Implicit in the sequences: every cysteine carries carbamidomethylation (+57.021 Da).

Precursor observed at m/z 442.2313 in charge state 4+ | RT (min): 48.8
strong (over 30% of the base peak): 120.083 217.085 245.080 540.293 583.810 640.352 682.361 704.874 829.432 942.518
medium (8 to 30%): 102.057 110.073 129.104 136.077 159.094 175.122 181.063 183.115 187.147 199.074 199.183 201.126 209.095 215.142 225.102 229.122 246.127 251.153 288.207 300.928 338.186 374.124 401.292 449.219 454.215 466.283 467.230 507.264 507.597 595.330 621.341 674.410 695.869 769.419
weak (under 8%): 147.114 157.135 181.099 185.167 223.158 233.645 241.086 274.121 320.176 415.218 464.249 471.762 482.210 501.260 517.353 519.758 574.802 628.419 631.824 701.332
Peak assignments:
immonium E	102.06
immonium H	110.07
immonium F	120.08
y1-H2O	129.10
immonium Y	136.08
y1	147.11
int SE-H2O	199.07
a2	201.13
int SE	217.09
int HI-CO	223.16
int SH	225.10
b2	229.12
y3^2	233.65
int DE	245.08
int HI	251.15
int YR	320.18
int ISH	338.19
int DEE	374.12
y6^2	415.22
int EYR	449.22
y3	466.28
int EISH	467.23
y7^2	471.76
y8^2	540.29
y9-H2O^2	574.80
y9^2	583.81
y4	595.33
y10^2	640.35
y5	682.36
y11-H2O^2	695.87
y11^2	704.87
y6	829.43
y7	942.52
Likeliest peptide: IDEEISHIFSEYRK (confidence 99%)
Molecular formula: C79H120N20O26; Calculated monoisotopic mass: 1764.8683 Da; Mass error: +15.7 ppm; Explained intensity: 72%; Backbone bonds with an ion: 11 of 13; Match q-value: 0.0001; Measured neutral mass: 1764.896 Da

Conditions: Recorded for this sample: material: bacterial cells; medium: meat simulation medium; time: exponential growth phase. enzyme=trypsin. Instrument: Q Exactive HF-X (fragmentation by HCD).